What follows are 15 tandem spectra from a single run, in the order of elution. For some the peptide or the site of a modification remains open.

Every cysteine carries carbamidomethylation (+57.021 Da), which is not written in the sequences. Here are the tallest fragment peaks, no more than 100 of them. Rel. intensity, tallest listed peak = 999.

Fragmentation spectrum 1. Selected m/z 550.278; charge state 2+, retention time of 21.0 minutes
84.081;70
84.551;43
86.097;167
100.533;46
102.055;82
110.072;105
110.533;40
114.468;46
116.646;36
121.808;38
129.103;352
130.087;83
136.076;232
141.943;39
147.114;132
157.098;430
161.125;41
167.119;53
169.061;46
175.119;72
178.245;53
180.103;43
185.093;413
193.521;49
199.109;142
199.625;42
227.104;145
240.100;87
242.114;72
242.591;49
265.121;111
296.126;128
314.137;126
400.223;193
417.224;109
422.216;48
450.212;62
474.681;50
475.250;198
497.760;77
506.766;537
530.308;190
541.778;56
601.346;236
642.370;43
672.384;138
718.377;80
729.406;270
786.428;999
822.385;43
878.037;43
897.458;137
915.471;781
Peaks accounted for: y1 175.12; y3 417.22; y4 530.31; y5 601.35; y6 672.38; y7 729.41; y8 786.43; y9 915.47; y10^2 506.77; b2 185.09; b3 314.14; y9-H2O 897.46; y10-H2O^2 497.76; b3-H2O 296.13; a2 157.10; internal PE-CO 199.11; internal PE 227.10; L/I immonium 86.10; E immonium 102.06
Rank 1: SPEGGAALNQR
Match confidence: very strong, 99%
Alternative assignments: none found

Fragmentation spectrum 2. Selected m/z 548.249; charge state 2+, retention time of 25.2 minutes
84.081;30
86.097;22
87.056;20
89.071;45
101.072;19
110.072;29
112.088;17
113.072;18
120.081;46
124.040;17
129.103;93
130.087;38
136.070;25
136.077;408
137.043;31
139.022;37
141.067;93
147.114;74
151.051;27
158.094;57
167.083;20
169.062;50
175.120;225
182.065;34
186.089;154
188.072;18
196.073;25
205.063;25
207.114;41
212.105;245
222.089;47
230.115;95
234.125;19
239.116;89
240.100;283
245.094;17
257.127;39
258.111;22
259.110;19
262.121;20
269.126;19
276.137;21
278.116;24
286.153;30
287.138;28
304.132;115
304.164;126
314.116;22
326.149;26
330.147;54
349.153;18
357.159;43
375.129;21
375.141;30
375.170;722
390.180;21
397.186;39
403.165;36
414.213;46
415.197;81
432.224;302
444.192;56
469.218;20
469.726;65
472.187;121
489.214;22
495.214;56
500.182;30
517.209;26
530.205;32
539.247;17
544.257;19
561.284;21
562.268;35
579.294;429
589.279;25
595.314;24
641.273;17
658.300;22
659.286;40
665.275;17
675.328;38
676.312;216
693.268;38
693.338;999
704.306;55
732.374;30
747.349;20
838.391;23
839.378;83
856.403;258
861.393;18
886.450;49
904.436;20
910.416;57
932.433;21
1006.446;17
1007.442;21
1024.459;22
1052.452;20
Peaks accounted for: no ion series assigned
Rank 1: no peptide assigned

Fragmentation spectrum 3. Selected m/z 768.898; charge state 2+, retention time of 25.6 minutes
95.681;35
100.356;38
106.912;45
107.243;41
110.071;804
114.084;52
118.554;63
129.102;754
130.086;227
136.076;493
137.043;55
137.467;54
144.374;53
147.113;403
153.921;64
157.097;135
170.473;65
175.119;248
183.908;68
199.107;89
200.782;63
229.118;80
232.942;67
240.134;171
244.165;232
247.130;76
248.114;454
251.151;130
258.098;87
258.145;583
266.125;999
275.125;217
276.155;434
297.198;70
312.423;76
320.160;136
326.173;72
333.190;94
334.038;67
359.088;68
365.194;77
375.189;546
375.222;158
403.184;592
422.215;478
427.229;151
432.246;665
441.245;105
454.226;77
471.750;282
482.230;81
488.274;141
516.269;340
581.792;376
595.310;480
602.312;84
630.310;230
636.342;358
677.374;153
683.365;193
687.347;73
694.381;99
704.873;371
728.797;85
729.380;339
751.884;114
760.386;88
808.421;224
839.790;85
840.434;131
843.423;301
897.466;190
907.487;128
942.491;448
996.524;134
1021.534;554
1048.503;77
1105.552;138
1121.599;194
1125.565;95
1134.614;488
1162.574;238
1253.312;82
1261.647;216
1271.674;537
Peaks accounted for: no ion series assigned
Rank 1: no reliable match

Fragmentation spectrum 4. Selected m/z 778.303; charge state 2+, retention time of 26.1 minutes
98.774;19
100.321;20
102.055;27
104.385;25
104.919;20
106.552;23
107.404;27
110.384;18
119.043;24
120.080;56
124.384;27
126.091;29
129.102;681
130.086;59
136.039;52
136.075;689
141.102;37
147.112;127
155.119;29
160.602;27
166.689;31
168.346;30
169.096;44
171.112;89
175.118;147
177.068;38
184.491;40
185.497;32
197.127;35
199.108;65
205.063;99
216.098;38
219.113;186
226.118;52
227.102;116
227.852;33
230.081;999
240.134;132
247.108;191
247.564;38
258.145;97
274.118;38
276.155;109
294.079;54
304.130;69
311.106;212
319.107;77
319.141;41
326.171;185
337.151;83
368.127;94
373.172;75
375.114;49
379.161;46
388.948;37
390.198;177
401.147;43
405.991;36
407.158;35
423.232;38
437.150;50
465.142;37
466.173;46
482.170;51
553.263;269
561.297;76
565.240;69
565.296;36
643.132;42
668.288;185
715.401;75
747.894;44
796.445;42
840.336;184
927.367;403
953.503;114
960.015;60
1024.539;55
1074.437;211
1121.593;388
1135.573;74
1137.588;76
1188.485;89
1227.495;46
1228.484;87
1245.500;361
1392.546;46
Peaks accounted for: y1 147.11; y2 276.16; y3 390.20; y4 553.26; y5 668.29; y7 840.34; y8 927.37; y9 1074.44; y10 1188.49; y11 1245.50; y12 1392.55; b2 311.11; b3 368.13; b4 482.17; y1-H2O 129.10; y1-NH3 130.09; y2-H2O 258.15; y3-NH3 373.17; y11-H2O 1227.50; y11-NH3 1228.48; b2-CH4SO 247.11; b3-CH4SO 304.13; b4-NH3 465.14; b5-CH4SO 565.24; internal M(ox)GN 319.11; internal GNF 319.14; internal SGDN(deam) 375.11; internal YNE 407.16; internal M(ox)GNF 466.17; E immonium 102.06; F immonium 120.08; Y immonium 136.08
Rank 1: YM(ox)GNFSGDN(deam)YNEK
Match confidence: very strong, 99%
Alternative assignments: none found

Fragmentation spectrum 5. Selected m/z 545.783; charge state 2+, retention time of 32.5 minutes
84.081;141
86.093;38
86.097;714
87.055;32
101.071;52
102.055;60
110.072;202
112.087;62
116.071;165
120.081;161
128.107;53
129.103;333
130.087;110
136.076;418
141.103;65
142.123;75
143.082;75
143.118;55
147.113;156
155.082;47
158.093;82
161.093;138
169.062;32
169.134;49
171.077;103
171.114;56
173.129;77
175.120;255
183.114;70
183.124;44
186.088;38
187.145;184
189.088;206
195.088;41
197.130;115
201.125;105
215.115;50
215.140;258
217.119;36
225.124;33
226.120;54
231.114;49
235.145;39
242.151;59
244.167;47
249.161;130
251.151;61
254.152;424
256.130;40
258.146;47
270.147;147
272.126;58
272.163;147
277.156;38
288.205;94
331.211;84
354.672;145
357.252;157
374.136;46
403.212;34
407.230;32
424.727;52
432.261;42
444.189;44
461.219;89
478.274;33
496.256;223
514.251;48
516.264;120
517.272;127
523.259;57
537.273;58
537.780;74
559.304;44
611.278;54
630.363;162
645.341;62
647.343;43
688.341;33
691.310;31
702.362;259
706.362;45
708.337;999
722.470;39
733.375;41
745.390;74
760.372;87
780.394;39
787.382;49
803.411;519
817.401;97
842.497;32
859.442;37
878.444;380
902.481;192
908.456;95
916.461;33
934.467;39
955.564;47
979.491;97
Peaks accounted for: y1 175.12; y3 331.21; y5 517.27; y6 630.36; y7 745.39; y8 908.46; b1 183.12; b3 461.22; b6 760.37; b7 859.44; b8 916.46; y1-NH3 158.09; y2-NH3 215.12; b3-NH3 444.19; prec-NH3^2 537.27; L/I immonium 86.10; E immonium 102.06; R-NH3 immonium 112.09; Y immonium 136.08
Rank 1: (+26)-RYDLGEVGR
Match confidence: moderate, 65%
Alternative assignments: none found

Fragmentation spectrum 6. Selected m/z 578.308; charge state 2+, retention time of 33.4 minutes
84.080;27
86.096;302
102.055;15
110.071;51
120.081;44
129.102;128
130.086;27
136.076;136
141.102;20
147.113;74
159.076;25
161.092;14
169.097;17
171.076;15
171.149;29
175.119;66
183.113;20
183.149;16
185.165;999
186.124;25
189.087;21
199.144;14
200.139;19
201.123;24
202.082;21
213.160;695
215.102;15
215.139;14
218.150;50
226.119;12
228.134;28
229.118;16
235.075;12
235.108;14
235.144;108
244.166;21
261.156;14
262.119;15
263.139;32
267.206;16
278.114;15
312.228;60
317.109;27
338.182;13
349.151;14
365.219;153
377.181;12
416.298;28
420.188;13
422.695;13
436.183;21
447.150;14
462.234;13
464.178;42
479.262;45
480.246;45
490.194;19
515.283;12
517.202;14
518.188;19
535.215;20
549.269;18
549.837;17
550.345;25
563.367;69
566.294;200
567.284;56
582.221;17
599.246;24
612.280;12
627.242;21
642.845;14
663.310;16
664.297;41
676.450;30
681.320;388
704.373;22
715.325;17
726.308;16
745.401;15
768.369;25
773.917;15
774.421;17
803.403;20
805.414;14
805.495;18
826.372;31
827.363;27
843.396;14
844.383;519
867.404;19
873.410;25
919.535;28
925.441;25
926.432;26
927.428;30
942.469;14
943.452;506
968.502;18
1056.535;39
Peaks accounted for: y1 147.11; y2 218.15; y3 365.22; y4 479.26; y5 566.29; y6 681.32; y7 844.38; y7^2 422.70; y8 943.45; y9 1056.54; b2 213.16; b3 312.23; y1-H2O 129.10; y1-NH3 130.09; y2-H2O 200.14; y2-NH3 201.12; y4-NH3 462.23; y5-NH3 549.27; y6-H2O 663.31; y6-NH3 664.30; y7-H2O 826.37; y7-NH3 827.36; y8-H2O 925.44; y8-NH3 926.43; a2 185.17; internal SN 202.08; internal VY-CO 235.14; internal NF 262.12; internal VY 263.14; internal N(deam)SN 317.11; internal SNF 349.15; internal SNFA 420.19; internal N(deam)SNF 464.18; K-NH3 immonium 84.08; L/I immonium 86.10; F immonium 120.08; Y immonium 136.08; y8-NH3+i 927.43
Rank 1: VIVYN(deam)SNFAK
Match confidence: moderate, 75%
Alternative assignments: VIVYNSN(deam)FAK (very weak, 20%)

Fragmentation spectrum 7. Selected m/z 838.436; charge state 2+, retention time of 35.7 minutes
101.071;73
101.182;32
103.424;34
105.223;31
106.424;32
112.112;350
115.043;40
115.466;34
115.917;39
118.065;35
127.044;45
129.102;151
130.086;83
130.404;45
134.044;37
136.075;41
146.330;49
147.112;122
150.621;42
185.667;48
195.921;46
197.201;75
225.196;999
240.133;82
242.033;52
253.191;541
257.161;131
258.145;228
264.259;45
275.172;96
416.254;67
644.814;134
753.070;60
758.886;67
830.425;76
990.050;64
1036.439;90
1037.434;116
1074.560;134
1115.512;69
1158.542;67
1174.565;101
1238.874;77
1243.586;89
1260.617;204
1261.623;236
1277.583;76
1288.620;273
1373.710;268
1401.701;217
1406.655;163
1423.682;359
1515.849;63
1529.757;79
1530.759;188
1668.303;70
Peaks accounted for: y1 147.11; y2 275.17; y9 1074.56; y11 1260.62; y12 1423.68; b2 253.19; b3 416.25; b10 1174.57; b11 1288.62; b11^2 644.81; b12 1401.70; b13 1529.76; y1-H2O 129.10; y1-NH3 130.09; y2-H2O 257.16; y2-NH3 258.15; y11-NH3 1243.59; y12-NH3 1406.66; a1 112.11; a2 225.20; a12 1373.71; Q immonium 101.07; Y immonium 136.08; y11+i 1261.62
Rank 1: (+26)-LLYGEGTREENIQK
Match confidence: moderate, 75%
Alternative assignments: none found

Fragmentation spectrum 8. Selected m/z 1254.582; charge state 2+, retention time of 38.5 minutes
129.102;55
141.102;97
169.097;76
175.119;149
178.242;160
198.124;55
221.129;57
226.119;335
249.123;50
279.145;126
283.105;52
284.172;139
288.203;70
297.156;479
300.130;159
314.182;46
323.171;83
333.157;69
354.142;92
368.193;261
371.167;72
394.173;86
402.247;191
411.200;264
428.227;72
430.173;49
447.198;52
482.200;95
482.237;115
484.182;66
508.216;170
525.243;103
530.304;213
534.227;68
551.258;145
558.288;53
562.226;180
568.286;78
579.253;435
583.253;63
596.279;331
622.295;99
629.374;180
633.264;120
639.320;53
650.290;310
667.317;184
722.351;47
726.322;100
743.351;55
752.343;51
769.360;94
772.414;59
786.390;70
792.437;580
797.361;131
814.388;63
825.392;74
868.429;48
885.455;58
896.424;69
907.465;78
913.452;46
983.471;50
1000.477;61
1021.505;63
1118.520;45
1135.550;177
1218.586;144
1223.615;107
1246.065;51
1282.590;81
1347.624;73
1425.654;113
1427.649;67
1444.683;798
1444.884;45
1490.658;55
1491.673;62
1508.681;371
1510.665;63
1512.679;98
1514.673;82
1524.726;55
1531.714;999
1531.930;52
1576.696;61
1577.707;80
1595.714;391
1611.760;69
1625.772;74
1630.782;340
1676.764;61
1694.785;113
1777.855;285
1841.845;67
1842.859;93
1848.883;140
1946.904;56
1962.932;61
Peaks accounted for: y1 175.12; y2 288.20; y3 402.25; y4 530.30; y5 629.37; y10 1282.59; y12 1508.68; y13 1595.71; y14 1694.79; y15 1841.85; b2 169.10; b3 297.16; b4 368.19; b5 482.24; b6 596.28; b7 667.32; b8 814.39; b9 913.45; b10 1000.48; y12-H2O 1490.66; y13-H2O 1577.71; y14-H2O 1676.76; b3-H2O 279.15; b6-NH3 579.25; b7-NH3 650.29; b8-NH3 797.36; b9-NH3 896.42; a2 141.10; a6 568.29; a7 639.32; a8 786.39; a9 885.46; prec-NH3^2 1246.07; internal ANN 300.13; internal NAF 333.16; internal ANNA 371.17; internal PQAN 411.20; internal NNAF 447.20; internal PQANN 525.24; y12-H2O+i 1491.67; y15+i 1842.86
Rank 1: APQANNAFVSPEM(diox)NNDFVQNLR
Match confidence: strong, 85%
Alternative assignments: none found

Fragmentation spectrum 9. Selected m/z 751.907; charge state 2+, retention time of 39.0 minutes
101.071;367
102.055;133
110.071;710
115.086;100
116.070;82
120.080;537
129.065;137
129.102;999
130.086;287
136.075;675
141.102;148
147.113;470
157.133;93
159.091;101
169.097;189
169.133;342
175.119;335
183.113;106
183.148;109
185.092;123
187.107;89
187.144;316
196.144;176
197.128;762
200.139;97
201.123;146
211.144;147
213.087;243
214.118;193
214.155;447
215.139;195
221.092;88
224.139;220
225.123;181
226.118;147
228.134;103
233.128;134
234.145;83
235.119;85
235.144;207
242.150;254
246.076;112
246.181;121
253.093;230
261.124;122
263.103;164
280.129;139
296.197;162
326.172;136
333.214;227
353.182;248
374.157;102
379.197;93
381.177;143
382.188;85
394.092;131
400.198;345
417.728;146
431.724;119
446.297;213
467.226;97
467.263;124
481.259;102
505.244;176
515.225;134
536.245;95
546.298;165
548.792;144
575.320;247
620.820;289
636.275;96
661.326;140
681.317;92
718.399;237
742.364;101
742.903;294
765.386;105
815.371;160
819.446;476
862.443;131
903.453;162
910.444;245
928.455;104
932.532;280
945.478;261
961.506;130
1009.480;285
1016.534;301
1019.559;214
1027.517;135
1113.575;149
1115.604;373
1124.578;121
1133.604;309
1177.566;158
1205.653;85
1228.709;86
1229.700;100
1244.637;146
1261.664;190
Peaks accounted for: y1 147.11; y2 246.18; y3 333.21; y4 446.30; y6 718.40; y7 819.45; y8 932.53; y9 1019.56; y10 1133.60; y11 1261.66; b2 242.15; y1-H2O 129.10; y1-NH3 130.09; y10-H2O 1115.60; y11-NH3 1244.64; b2-H2O 224.14; b2-NH3 225.12; b3-NH3 353.18; b4-NH3 467.23; a1 101.07; a2 214.16; prec-H2O^2 742.90; internal TE(me)E 374.16; E immonium 102.06
Rank 1: QLQNSLTE(me)ELSVK
Match confidence: weak, 45%
Alternative assignments: QLQNSLTEE(me)LSVK (weak, 45%)

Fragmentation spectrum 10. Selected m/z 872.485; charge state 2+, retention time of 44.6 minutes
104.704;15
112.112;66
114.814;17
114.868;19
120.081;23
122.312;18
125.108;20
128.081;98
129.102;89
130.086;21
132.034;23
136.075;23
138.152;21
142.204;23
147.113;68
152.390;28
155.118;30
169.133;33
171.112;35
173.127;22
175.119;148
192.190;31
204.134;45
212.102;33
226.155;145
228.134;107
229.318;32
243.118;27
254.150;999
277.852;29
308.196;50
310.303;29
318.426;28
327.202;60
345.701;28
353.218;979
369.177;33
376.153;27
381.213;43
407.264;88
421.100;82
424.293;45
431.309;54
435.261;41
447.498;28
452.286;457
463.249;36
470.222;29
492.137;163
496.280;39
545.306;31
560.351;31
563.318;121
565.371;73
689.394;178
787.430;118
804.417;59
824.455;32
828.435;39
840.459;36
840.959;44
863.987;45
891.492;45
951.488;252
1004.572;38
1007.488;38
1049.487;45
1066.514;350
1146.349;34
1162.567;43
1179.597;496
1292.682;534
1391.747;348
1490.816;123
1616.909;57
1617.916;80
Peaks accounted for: y1 175.12; y3 431.31; y4 560.35; y5 689.39; y6 804.42; y7 951.49; y8 1066.51; y9 1179.60; y10 1292.68; y11 1391.75; y12 1490.82; b2 254.15; b3 353.22; b4 452.29; b5 565.37; y8-NH3 1049.49; y9-NH3 1162.57; b4-NH3 435.26; a1 112.11; a2 226.16; a4 424.29; F immonium 120.08
Rank 1: (+26)-INVVILDFDEEKKR
Match confidence: strong, 90%
Alternative assignments: none found

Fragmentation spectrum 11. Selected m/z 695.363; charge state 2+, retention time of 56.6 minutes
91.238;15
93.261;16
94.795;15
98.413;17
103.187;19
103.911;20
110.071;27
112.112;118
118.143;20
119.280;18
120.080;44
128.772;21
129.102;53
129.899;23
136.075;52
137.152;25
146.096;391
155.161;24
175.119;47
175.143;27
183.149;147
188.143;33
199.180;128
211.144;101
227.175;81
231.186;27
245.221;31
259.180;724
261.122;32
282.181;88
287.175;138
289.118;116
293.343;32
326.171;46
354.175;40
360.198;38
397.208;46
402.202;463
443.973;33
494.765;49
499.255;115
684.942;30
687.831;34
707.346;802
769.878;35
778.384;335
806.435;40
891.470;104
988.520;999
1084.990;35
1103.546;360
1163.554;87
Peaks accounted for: y1 175.12; y3 360.20; y6 707.35; y6^2 354.18; y7 778.38; y8 891.47; y9 988.52; y9^2 494.77; y10 1103.55; b2 287.18; b3 402.20; b4 499.26; a1 112.11; a2 259.18; internal PL-CO 183.15; internal PL 211.14; internal PY 261.12; internal PLA 282.18; internal DPL 326.17; internal DPLA 397.21; F immonium 120.08; Y immonium 136.08
Rank 1: (+26)-IFDPLAPYSGQR
Match confidence: strong, 85%
Alternative assignments: none found

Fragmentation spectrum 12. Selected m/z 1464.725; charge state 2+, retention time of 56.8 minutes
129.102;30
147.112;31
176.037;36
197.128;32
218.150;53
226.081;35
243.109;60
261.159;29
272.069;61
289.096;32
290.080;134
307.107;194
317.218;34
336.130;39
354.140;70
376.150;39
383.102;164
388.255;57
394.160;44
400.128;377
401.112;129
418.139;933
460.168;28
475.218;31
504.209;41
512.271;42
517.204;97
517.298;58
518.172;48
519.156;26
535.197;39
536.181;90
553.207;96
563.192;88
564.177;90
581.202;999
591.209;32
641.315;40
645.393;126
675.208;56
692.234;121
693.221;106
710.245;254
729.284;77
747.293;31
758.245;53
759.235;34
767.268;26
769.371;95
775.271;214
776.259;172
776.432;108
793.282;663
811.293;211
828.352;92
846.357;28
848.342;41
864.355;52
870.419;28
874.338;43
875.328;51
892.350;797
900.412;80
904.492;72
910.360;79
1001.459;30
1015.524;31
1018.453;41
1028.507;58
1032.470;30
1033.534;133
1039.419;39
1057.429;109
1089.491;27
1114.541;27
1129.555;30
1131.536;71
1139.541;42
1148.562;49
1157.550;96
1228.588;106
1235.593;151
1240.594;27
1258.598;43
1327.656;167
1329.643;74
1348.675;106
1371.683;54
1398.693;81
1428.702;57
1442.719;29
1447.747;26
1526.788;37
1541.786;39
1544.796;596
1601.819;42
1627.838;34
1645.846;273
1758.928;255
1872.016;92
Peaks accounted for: y1 147.11; y2 218.15; y3 317.22; y4 388.26; y5 517.30; y6 645.39; y7 776.43; y8 904.49; y9 1033.53; y10 1148.56; y11 1235.59; y12 1348.68; y13 1447.75; y14 1544.80; y15 1645.85; y16 1758.93; y17 1872.02; b1 176.04; b2 290.08; b3 418.14; b4 581.20; b5 710.25; b6 811.29; b7 910.36; b8 1057.43; y1-H2O 129.10; y9-H2O 1015.52; y10-NH3 1131.54; y14-H2O 1526.79; y15-H2O 1627.84; b2-CH4SO 226.08; b2-H2O 272.07; b3-CH4SO 354.14; b3-H2O 400.13; b3-NH3 401.11; b4-CH4SO 517.20; b4-H2O 563.19; b4-NH3 564.18; b5-H2O 692.23; b5-NH3 693.22; b6-CH4SO 747.29; b6-H2O 793.28; b7-CH4SO 846.36; b7-H2O 892.35; b8-H2O 1039.42; a4 553.21; internal PV 197.13; internal NQ 243.11; internal FI 261.16; internal YET-H2O 376.15; internal YET 394.16; internal SDEQ 460.17; internal PVLSD 512.27; internal PVLSDE 641.32
Rank 1: (fo)-M(ox)NQYETVFILTPVLSDEQMKEAVAK
Match confidence: strong, 90%
Alternative assignments: none found

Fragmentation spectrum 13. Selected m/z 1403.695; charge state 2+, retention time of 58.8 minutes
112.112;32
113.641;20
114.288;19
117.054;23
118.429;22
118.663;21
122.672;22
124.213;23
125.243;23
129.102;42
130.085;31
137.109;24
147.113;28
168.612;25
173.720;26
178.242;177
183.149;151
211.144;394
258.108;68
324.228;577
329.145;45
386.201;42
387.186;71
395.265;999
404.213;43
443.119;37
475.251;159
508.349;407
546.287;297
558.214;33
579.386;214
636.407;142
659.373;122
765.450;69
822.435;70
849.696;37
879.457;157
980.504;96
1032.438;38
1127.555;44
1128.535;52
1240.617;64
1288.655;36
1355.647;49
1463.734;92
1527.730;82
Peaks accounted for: y1 147.11; y3 404.21; y4 475.25; y5 546.29; y6 659.37; y7 822.44; y8 879.46; y9 980.50; y11 1240.62; y12 1355.65; y14 1527.73; b2 211.14; b3 324.23; b4 395.27; b5 508.35; b6 579.39; b7 636.41; b8 765.45; y1-H2O 129.10; y1-NH3 130.09; y3-H2O 386.20; y3-NH3 387.19; y14-CH4SO 1463.73; a2 183.15; internal QE 258.11; internal AQE 329.15
Rank 1: (+26)-ALIALAGEANDDVTADLM(ox)TGYIAAQEK
Match confidence: strong, 90%
Alternative assignments: none found

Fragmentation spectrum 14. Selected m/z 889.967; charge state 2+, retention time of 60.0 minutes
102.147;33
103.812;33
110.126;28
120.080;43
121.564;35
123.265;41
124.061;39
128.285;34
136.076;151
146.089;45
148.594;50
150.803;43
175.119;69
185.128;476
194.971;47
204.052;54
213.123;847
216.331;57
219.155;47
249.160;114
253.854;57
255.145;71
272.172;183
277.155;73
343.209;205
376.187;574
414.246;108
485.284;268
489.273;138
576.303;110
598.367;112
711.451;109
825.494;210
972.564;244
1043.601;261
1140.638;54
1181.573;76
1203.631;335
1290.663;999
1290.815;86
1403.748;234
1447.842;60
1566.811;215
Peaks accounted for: y1 175.12; y2 272.17; y3 343.21; y4 414.25; y5 485.28; y6 598.37; y7 711.45; y8 825.49; y9 972.56; y10 1043.60; y11 1203.63; y12 1290.66; y13 1403.75; y14 1566.81; b2 213.12; b3 376.19; b4 489.27; b5 576.30; b10 1181.57; y2-NH3 255.15; a2 185.13; internal YI-CO 249.16; internal YI 277.16; F immonium 120.08; Y immonium 136.08
Rank 1: (+26)-SVYISCAFNLIAAAPR
Match confidence: strong, 85%
Alternative assignments: none found

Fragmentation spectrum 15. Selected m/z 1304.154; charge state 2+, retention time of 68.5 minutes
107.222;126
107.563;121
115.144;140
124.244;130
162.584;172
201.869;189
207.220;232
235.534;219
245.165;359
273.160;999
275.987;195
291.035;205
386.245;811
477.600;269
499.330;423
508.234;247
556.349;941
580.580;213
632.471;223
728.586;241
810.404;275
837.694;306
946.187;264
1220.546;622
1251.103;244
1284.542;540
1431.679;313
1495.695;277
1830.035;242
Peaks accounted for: y7 810.40; y11 1284.54; b2 273.16; b3 386.25; b4 499.33; b5 556.35; y11-CH4SO 1220.55; a2 245.17
Rank 1: (+26)-VFILGIGSTAGAPIPM(ox)DDGSYLQDK
Match confidence: very weak, 35%
Alternative assignments: none found

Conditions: The specimen is from Prevotella intermedia ATCC 25611 = DSM 20706. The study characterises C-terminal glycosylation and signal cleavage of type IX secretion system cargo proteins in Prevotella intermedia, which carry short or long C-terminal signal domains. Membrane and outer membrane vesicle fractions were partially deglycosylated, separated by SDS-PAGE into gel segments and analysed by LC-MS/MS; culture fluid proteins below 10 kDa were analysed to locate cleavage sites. Experimental condition: strain: ATCC 25611; medium: brain-heart infusion and tryptic soy broth with hemin, vitamin K and cysteine; time: 24 h growth. Proteolysis: trypsin. Run on Orbitrap Fusion Lumos.